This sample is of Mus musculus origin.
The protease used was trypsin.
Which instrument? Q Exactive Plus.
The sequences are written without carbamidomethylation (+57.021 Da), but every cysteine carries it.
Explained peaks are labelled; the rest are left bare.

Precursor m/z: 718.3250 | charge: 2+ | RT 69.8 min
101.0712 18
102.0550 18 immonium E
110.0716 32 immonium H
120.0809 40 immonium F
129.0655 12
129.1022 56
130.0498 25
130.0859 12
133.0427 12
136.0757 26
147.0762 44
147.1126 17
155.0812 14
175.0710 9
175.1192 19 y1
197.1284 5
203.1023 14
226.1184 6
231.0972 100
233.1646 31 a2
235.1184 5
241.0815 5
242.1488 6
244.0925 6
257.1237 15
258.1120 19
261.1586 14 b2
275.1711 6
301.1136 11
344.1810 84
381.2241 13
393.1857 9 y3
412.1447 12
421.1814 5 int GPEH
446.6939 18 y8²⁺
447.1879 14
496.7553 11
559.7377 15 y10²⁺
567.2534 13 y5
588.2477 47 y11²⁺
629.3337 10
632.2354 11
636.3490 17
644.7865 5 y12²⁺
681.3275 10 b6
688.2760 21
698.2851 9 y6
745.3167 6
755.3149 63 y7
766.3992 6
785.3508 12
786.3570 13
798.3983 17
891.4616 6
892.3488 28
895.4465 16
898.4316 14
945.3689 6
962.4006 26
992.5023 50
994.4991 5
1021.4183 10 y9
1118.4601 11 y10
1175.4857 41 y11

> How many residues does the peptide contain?
13 residues.

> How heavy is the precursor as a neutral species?
By the relation M = (m/z − 1.00728) × 2, M is 1434.635 Da.

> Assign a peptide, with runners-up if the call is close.
FLGPEHGMSSMSR (very strong, 99%)

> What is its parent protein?
Leucine-rich repeat-containing protein 7 (Lrrc7, Q80TE7), residues 984 to 996.